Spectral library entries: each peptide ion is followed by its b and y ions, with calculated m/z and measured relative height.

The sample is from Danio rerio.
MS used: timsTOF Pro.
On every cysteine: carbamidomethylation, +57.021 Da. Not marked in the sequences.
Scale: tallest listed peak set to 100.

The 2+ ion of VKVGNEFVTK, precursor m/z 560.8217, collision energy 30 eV
1) m/z = 893.473 | int = 100.0 | id = y8
2) m/z = 794.404 | int = 71.4 | id = y7
3) m/z = 327.239 | int = 43.7 | id = b3
4) m/z = 494.297 | int = 41.2 | id = y4
5) m/z = 737.383 | int = 28.6 | id = y6
6) m/z = 623.340 | int = 26.9 | id = y5
7) m/z = 347.229 | int = 24.4 | id = y3
8) m/z = 248.160 | int = 21.4 | id = y2
9) m/z = 384.261 | int = 20.6 | id = b4
10) m/z = 774.414 | int = 20.6 | id = b7
11) m/z = 974.531 | int = 16.4 | id = b9
12) m/z = 228.171 | int = 15.6 | id = b2
13) m/z = 1021.568 | int = 15.1 | id = y9
14) m/z = 498.303 | int = 10.1 | id = b5
15) m/z = 873.483 | int = 9.2 | id = b8
16) m/z = 627.346 | int = 3.8 | id = b6

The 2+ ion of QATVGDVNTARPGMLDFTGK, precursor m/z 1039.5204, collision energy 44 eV
1) m/z = 965.476 | int = 100.0 | id = y9
2) m/z = 785.379 | int = 72.1 | id = b8
3) m/z = 1113.565 | int = 68.8 | id = b11
4) m/z = 567.277 | int = 63.9 | id = y5
5) m/z = 452.250 | int = 55.8 | id = y4
6) m/z = 572.267 | int = 42.6 | id = b6
7) m/z = 671.336 | int = 42.6 | id = b7
8) m/z = 886.427 | int = 36.1 | id = b9
9) m/z = 1192.614 | int = 32.8 | id = y11
10) m/z = 1506.773 | int = 31.2 | id = y14
11) m/z = 301.151 | int = 16.4 | id = b3
12) m/z = 400.219 | int = 16.4 | id = b4
13) m/z = 957.464 | int = 16.4 | id = b10
14) m/z = 1407.705 | int = 16.4 | id = y13
15) m/z = 1121.577 | int = 14.8 | id = y10

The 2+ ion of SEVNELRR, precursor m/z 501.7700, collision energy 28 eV
1) m/z = 828.421 | int = 100.0 | id = b7
2) m/z = 687.390 | int = 97.3 | id = y5
3) m/z = 430.193 | int = 68.0 | id = b4
4) m/z = 573.347 | int = 53.3 | id = y4
5) m/z = 672.320 | int = 53.3 | id = b6
6) m/z = 559.236 | int = 30.7 | id = b5
7) m/z = 444.304 | int = 24.0 | id = y3
8) m/z = 786.458 | int = 12.0 | id = y6

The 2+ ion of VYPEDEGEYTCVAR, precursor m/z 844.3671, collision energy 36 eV
1) m/z = 955.430 | int = 100.0 | id = y8
2) m/z = 1084.473 | int = 48.3 | id = y9
3) m/z = 1328.542 | int = 44.8 | id = y11
4) m/z = 246.156 | int = 39.1 | id = y2
5) m/z = 606.303 | int = 37.9 | id = y5
6) m/z = 263.139 | int = 36.8 | id = b2
7) m/z = 733.304 | int = 31.0 | id = b6
8) m/z = 345.224 | int = 28.7 | id = y3
9) m/z = 898.409 | int = 25.3 | id = y7
10) m/z = 769.366 | int = 24.1 | id = y6
11) m/z = 489.234 | int = 13.8 | id = b4
12) m/z = 360.192 | int = 10.3 | id = b3

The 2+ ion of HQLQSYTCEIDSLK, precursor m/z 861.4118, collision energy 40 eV
1) m/z = 266.125 | int = 100.0 | id = b2
2) m/z = 1128.524 | int = 80.3 | id = y9
3) m/z = 347.229 | int = 77.1 | id = y3
4) m/z = 507.267 | int = 77.1 | id = b4
5) m/z = 462.256 | int = 52.4 | id = y4
6) m/z = 1343.615 | int = 50.8 | id = y11
7) m/z = 379.209 | int = 47.5 | id = b3
8) m/z = 864.413 | int = 39.4 | id = y7
9) m/z = 575.340 | int = 37.7 | id = y5
10) m/z = 1215.556 | int = 36.1 | id = y10
11) m/z = 965.461 | int = 32.8 | id = y8
12) m/z = 757.363 | int = 31.2 | id = b6
13) m/z = 1456.699 | int = 29.5 | id = y12
14) m/z = 594.299 | int = 18.0 | id = b5
15) m/z = 858.410 | int = 18.0 | id = b7

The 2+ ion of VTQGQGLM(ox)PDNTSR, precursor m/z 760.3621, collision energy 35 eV
1) m/z = 689.321 | int = 100.0 | id = y6
2) m/z = 363.199 | int = 63.3 | id = y3
3) m/z = 329.182 | int = 58.9 | id = b3
4) m/z = 1006.462 | int = 54.4 | id = y9
5) m/z = 477.242 | int = 51.1 | id = y4
6) m/z = 514.262 | int = 50.0 | id = b5
7) m/z = 571.283 | int = 50.0 | id = b6
8) m/z = 201.123 | int = 33.3 | id = b2
9) m/z = 1043.483 | int = 33.3 | id = b10
10) m/z = 836.357 | int = 23.3 | id = y7
11) m/z = 386.203 | int = 12.2 | id = b4
12) m/z = 831.403 | int = 11.1 | id = b8
13) m/z = 1191.542 | int = 11.1 | id = y11
14) m/z = 684.367 | int = 10.0 | id = b7
15) m/z = 949.441 | int = 10.0 | id = y8
16) m/z = 1134.521 | int = 10.0 | id = y10

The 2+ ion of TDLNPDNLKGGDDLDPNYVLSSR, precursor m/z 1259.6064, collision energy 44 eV
1) m/z = 262.151 | int = 100.0 | id = y2
2) m/z = 330.166 | int = 96.1 | id = b3
3) m/z = 883.416 | int = 96.1 | id = b8
4) m/z = 462.267 | int = 84.3 | id = y4
5) m/z = 349.183 | int = 80.4 | id = y3
6) m/z = 1507.702 | int = 80.4 | id = y14
7) m/z = 1240.580 | int = 70.6 | id = b12
8) m/z = 1355.607 | int = 70.6 | id = b13
9) m/z = 1583.718 | int = 66.7 | id = b15
10) m/z = 1163.605 | int = 51.0 | id = y10
11) m/z = 656.289 | int = 43.1 | id = b6
12) m/z = 770.332 | int = 41.2 | id = b7
13) m/z = 1635.797 | int = 23.5 | id = y15
14) m/z = 561.336 | int = 21.6 | id = y5
15) m/z = 724.399 | int = 19.6 | id = y6
16) m/z = 1011.511 | int = 19.6 | id = b9
17) m/z = 935.495 | int = 17.7 | id = y8

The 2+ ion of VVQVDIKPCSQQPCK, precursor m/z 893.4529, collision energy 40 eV
1) m/z = 541.298 | int = 100.0 | id = b5
2) m/z = 327.203 | int = 85.8 | id = b3
3) m/z = 654.382 | int = 63.4 | id = b6
4) m/z = 1004.429 | int = 57.3 | id = y8
5) m/z = 404.196 | int = 30.1 | id = y3
6) m/z = 532.255 | int = 30.1 | id = y4
7) m/z = 907.376 | int = 30.1 | id = y7
8) m/z = 782.477 | int = 21.9 | id = b7
9) m/z = 307.143 | int = 19.9 | id = y2
10) m/z = 1039.560 | int = 15.9 | id = b9
11) m/z = 879.530 | int = 13.4 | id = b8
12) m/z = 660.313 | int = 13.0 | id = y5
13) m/z = 426.271 | int = 12.2 | id = b4
14) m/z = 1132.524 | int = 9.4 | id = y9
15) m/z = 747.345 | int = 8.9 | id = y6
16) m/z = 1254.651 | int = 8.9 | id = b11
17) m/z = 1639.793 | int = 8.9 | id = b14
18) m/z = 1245.608 | int = 8.1 | id = y10
19) m/z = 1382.710 | int = 4.1 | id = b12
20) m/z = 1126.593 | int = 3.7 | id = b10
21) m/z = 1360.635 | int = 3.7 | id = y11